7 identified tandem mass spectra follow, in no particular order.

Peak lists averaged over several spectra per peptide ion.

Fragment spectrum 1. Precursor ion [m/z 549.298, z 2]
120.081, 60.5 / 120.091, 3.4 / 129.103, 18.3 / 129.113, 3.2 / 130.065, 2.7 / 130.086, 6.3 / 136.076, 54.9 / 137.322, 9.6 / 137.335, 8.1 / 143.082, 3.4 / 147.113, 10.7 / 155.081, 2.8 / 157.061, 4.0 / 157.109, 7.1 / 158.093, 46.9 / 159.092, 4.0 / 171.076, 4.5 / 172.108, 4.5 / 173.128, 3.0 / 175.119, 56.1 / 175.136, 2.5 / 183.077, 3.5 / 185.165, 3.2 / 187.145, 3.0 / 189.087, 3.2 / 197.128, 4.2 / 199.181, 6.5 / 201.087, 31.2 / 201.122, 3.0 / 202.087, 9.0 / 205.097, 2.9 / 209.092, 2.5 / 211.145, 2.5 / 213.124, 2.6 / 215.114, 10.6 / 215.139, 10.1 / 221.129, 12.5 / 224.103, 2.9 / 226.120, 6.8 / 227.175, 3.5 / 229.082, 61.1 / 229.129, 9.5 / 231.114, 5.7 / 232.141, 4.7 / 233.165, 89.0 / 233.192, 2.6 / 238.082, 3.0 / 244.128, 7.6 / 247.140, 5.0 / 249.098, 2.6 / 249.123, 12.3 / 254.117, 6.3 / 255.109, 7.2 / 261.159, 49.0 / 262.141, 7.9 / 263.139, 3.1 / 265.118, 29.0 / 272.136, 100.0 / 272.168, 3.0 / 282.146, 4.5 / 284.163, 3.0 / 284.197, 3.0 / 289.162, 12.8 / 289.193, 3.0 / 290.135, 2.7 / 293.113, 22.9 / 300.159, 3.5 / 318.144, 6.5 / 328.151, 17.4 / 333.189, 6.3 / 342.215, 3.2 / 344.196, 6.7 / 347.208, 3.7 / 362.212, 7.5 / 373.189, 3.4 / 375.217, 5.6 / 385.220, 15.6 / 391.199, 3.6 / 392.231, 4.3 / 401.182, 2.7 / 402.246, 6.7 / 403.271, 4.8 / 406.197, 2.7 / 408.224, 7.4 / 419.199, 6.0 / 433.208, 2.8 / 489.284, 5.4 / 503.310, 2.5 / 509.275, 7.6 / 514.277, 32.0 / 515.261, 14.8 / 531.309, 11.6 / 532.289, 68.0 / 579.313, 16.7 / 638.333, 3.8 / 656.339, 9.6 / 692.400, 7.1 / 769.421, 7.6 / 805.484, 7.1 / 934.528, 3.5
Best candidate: YELIGFIDK (confidence 0.99)
Mods: none
Annotated peaks: 120.081 is immonium F; 129.103 is y1-18; 130.086 is y1-17; 136.076 is immonium Y; 147.113 is y1; 244.128 is y2-18; 262.141 is y2; 265.118 is a2; 293.113 is b2; 406.197 is b3; 579.313 is y5; 692.400 is y6; 805.484 is y7; 934.528 is y8

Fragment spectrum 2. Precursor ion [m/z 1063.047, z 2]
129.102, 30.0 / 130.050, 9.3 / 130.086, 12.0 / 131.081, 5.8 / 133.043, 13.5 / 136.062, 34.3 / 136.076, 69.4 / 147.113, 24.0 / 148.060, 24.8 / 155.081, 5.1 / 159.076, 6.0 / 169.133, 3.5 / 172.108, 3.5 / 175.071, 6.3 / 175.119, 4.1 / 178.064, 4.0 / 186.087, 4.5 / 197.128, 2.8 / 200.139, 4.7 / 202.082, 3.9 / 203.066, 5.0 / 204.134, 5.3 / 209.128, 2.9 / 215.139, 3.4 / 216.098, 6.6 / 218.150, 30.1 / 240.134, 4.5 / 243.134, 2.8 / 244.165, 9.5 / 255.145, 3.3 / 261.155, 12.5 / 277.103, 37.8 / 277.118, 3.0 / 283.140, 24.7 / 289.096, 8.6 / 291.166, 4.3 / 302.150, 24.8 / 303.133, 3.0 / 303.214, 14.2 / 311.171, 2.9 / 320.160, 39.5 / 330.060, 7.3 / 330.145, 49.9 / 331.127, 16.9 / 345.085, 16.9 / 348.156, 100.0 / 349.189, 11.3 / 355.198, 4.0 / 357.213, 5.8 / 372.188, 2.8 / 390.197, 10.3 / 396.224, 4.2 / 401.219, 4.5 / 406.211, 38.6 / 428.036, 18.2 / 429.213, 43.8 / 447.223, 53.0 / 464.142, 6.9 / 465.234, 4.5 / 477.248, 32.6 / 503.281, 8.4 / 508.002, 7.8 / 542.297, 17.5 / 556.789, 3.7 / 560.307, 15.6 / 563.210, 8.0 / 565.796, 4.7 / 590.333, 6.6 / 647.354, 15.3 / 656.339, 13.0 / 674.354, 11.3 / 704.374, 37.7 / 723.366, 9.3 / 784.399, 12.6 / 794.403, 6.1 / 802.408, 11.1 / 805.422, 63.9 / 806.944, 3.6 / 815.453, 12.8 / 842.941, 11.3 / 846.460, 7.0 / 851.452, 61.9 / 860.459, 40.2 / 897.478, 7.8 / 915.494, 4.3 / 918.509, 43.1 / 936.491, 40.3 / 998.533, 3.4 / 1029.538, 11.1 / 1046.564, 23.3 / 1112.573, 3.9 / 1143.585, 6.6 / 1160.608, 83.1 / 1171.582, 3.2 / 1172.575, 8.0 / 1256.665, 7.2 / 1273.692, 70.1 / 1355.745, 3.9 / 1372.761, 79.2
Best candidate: T(+79.97)WKEKVINQLTGGLAGMAK (confidence 0.99)
Mods: phosphorylation on T1
Annotated peaks: 129.102 is y1-18; 130.086 is y1-17; 131.081 is int TG-28; 147.113 is y1; 159.076 is int TG; 197.128 is int LT-18; 200.139 is y2-18; 215.139 is int LT; 216.098 is int TGG; 218.150 is y2; 349.189 is y3; 357.213 is int EKV; 406.211 is y4; 477.248 is y5; 590.333 is y6; 647.354 is y7; 704.374 is y8; 805.422 is y9; 806.944 is y16-17(2+); 815.453 is y16(2+); 918.509 is y10; 1029.538 is y11-17; 1046.564 is y11; 1143.585 is y12-17; 1160.608 is y12; 1256.665 is y13-17; 1273.692 is y13; 1355.745 is y14-17; 1372.761 is y14

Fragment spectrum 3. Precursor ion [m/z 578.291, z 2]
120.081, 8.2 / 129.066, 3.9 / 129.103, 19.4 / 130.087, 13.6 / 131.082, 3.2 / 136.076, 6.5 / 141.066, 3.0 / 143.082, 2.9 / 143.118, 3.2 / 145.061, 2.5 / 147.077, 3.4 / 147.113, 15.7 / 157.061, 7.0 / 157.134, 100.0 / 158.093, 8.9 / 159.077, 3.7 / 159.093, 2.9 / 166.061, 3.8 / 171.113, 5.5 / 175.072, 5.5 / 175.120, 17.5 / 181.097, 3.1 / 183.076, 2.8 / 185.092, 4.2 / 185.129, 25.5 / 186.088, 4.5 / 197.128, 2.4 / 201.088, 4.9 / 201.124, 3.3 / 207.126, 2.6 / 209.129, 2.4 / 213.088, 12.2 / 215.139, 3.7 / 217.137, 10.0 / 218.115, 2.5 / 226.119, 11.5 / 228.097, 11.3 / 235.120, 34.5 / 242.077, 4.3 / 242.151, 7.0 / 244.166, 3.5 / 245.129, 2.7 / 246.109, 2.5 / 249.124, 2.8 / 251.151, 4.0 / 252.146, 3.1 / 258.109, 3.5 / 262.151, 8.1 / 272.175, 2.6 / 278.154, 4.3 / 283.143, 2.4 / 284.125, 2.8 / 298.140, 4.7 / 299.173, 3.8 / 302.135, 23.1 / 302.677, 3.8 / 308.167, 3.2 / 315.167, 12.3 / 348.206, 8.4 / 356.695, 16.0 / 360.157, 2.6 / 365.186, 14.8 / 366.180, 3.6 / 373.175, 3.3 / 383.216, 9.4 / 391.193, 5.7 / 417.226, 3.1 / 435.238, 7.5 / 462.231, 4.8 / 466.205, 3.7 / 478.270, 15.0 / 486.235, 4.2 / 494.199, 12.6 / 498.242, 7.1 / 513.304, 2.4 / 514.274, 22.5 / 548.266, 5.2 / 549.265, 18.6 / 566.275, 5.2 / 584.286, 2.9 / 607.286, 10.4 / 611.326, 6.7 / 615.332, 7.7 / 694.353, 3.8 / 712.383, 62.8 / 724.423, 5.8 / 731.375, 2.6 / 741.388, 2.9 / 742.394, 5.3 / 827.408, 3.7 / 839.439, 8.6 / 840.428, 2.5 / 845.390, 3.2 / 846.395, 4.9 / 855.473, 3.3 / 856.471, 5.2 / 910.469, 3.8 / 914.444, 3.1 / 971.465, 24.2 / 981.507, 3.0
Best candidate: AS(+15.99)AADLLDAHR (confidence 0.90)
Mods: oxidation on S2
Annotated peaks: 147.077 is a2; 157.061 is b2-18; 158.093 is y1-17; 175.072 is b2; 175.120 is y1; 218.115 is a3; 228.097 is b3-18; 246.109 is b3; 383.216 is y3; 498.242 is y4; 611.326 is y5; 839.439 is y7; 840.428 is y7 iso1; 910.469 is y8; 981.507 is y9

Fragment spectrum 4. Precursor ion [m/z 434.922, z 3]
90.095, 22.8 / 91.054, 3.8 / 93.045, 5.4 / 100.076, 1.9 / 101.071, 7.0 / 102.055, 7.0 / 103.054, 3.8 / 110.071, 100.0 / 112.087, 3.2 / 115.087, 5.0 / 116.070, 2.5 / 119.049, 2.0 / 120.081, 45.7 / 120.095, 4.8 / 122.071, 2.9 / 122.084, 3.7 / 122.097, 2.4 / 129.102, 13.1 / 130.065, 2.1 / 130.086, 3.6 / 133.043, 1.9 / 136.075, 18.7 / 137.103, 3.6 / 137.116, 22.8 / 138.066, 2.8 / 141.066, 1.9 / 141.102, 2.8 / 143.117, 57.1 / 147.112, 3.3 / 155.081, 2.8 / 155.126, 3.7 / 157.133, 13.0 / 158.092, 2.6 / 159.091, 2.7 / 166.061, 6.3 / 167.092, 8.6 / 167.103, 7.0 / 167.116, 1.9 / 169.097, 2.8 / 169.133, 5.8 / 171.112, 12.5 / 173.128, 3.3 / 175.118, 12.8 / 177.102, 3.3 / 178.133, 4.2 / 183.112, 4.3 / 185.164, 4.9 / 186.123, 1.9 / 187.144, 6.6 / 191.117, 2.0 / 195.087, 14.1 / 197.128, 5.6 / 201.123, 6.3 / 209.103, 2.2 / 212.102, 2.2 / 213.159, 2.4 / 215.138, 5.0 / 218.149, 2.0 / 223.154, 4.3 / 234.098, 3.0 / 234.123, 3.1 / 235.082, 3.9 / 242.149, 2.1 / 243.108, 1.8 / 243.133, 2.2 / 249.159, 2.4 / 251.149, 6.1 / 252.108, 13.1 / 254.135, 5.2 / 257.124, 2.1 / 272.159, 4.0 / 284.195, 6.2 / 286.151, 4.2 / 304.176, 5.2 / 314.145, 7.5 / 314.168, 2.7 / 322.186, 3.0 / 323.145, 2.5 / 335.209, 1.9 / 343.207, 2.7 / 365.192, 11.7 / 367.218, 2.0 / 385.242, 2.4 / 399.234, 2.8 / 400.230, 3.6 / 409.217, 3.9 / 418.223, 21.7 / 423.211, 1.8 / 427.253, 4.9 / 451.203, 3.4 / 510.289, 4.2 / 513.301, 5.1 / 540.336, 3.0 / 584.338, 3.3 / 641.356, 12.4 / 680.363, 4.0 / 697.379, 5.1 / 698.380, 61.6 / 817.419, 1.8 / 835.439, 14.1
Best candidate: AVIAIHGGAGAISR(+10.01) (confidence 0.99)
Mods: a heavy SILAC label on R14
Annotated peaks: 110.071 is immonium H; 143.117 is a2; 167.092 is int HG-28; 167.116 is y1-18; 171.112 is b2; 173.128 is int IS-28; 183.112 is int IS-18; 185.164 is int VI-28; 195.087 is int HG; 201.123 is int IS; 213.159 is int VI; 223.154 is int IH-28; 242.149 is int GAI; 243.108 is int GGAG; 251.149 is int IH; 252.108 is int HGG; 257.124 is int GAGA; 272.159 is y2; 284.195 is b3; 322.186 is int AIH; 323.145 is int HGGA; 365.192 is int IHGG; 385.242 is y3; 409.217 is y9-18(2+); 418.223 is y9(2+); 513.301 is y5; 584.338 is y6; 641.356 is y7; 680.363 is y8-18; 698.380 is y8; 835.439 is y9

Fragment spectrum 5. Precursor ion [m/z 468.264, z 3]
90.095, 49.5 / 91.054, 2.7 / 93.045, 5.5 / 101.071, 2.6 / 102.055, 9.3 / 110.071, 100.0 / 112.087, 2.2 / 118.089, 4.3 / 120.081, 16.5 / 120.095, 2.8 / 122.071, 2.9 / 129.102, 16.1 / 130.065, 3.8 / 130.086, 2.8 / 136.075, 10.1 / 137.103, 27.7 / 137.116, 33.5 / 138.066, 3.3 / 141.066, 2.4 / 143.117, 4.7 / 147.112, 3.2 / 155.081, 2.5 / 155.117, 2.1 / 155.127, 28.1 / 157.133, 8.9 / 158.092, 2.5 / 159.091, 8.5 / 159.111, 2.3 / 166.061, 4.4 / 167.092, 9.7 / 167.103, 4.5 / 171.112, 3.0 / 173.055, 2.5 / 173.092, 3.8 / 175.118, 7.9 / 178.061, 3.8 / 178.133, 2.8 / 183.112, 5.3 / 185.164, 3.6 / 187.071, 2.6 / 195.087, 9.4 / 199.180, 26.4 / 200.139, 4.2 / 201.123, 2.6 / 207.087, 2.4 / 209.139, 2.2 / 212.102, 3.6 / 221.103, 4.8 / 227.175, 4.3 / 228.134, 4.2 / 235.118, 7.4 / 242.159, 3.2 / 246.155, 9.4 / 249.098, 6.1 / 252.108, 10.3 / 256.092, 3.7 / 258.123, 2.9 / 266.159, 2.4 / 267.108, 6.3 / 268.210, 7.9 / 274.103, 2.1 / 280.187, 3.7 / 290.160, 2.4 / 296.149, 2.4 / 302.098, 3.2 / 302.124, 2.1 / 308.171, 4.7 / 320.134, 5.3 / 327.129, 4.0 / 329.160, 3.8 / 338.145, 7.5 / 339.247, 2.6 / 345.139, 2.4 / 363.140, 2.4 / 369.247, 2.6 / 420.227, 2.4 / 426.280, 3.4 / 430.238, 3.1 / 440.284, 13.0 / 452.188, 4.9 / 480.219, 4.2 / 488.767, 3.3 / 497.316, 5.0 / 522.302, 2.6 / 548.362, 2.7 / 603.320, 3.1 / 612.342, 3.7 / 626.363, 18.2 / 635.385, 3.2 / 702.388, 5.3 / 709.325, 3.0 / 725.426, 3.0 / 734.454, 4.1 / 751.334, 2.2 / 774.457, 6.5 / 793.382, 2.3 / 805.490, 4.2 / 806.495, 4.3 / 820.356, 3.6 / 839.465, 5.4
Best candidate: LLAEHNLDASAIK(+8.01) (confidence 0.99)
Mods: a heavy SILAC label on K13
Annotated peaks: 102.055 is immonium E; 110.071 is immonium H; 137.116 is y1-18; 155.127 is y1; 199.180 is a2; 227.175 is b2; 256.092 is int DAS-18; 268.210 is y2; 274.103 is int DAS; 320.134 is int AEH-18; 338.145 is int AEH; 339.247 is y3; 345.139 is int DASA; 426.280 is y4; 452.188 is int AEHN; 480.219 is int HNLD; 488.767 is y9(2+); 497.316 is y5; 612.342 is y6; 725.426 is y7; 839.465 is y8

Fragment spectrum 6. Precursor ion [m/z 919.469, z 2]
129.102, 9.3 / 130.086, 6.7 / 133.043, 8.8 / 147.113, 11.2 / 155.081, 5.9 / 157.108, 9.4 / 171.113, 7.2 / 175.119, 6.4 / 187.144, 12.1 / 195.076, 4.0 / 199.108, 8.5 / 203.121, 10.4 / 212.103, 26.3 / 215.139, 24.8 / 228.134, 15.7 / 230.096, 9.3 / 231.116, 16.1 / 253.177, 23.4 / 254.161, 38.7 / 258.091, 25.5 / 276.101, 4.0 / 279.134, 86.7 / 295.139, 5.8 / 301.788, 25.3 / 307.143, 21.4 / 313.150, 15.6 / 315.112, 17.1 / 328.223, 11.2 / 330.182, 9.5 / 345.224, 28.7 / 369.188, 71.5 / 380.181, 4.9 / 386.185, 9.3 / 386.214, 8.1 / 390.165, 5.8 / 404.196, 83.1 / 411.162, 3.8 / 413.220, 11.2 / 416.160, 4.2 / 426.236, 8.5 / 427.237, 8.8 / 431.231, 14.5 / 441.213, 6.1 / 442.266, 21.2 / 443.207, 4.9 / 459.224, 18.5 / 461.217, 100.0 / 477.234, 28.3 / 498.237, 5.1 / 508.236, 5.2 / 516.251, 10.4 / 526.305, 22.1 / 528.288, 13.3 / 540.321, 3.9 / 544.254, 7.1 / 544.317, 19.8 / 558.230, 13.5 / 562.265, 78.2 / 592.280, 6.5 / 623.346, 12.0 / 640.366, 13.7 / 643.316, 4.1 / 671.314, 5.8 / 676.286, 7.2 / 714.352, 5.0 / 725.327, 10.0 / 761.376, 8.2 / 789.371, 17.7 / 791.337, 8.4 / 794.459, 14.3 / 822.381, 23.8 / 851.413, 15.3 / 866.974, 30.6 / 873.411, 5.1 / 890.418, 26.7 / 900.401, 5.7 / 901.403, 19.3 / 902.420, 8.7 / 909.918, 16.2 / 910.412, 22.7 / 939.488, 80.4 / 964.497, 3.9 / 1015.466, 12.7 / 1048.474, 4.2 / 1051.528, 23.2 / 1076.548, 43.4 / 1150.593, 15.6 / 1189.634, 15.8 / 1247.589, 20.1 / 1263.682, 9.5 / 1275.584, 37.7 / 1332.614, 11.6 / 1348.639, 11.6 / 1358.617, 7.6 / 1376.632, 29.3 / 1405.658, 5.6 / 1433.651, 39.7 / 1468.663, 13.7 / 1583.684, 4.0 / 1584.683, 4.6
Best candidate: QNANFLVSIHADAAPNR (confidence 0.90)
Mods: none
Annotated peaks: 157.108 is y1-18; 175.119 is y1; 369.188 is y3-17; 386.214 is y3; 411.162 is b4-17; 528.288 is y5; 558.230 is b5-17; 643.316 is y6; 671.314 is b6-17; 714.352 is y7; 851.413 is y8; 964.497 is y9; 1051.528 is y10; 1150.593 is y11; 1263.682 is y12

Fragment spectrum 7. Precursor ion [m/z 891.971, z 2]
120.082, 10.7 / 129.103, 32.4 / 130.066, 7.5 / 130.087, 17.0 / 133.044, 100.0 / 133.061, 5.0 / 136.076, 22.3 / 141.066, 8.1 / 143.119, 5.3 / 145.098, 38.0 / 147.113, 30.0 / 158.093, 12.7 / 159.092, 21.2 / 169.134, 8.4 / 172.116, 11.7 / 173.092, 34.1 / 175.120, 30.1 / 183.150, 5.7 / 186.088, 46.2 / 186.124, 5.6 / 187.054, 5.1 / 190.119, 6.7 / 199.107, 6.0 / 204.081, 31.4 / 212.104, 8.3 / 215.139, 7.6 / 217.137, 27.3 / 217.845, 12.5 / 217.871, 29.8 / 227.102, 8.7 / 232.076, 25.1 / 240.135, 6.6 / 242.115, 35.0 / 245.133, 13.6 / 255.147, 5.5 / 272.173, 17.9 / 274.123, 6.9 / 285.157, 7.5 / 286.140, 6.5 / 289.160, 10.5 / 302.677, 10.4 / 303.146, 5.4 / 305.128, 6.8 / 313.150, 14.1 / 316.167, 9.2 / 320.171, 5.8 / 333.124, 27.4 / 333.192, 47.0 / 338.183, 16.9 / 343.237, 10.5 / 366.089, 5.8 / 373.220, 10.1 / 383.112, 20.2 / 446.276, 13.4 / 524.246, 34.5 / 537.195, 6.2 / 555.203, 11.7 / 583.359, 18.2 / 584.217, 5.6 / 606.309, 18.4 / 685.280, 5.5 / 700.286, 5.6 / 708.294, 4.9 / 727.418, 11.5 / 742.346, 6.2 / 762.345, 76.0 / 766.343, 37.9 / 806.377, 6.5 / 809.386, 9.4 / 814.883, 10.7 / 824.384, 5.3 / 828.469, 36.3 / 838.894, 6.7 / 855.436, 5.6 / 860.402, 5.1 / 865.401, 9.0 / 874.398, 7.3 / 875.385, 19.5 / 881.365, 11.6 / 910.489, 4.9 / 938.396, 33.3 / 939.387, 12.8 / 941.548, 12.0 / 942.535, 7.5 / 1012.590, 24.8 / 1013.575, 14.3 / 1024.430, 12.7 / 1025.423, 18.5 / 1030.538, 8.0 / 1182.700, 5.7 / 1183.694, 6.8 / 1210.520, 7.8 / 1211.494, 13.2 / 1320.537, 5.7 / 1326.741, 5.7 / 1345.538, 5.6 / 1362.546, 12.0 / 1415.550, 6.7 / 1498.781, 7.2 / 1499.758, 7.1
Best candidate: (+58.01)-AGVNGGSGIALTGSPITPR (confidence 0.90)
Mods: carboxymethylation on the N-terminus
Annotated peaks: 158.093 is y1-17; 175.120 is y1; 255.147 is y2-17; 272.173 is y2; 286.140 is b3; 373.220 is y3; 583.359 is y5; 727.418 is y7; 824.384 is b10-18; 828.469 is y8; 941.548 is y9; 1012.590 is y10; 1182.700 is y12; 1183.694 is y12 iso1; 1326.741 is y14

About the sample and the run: Sample source (organism): Escherichia coli. Frag. method: HCD.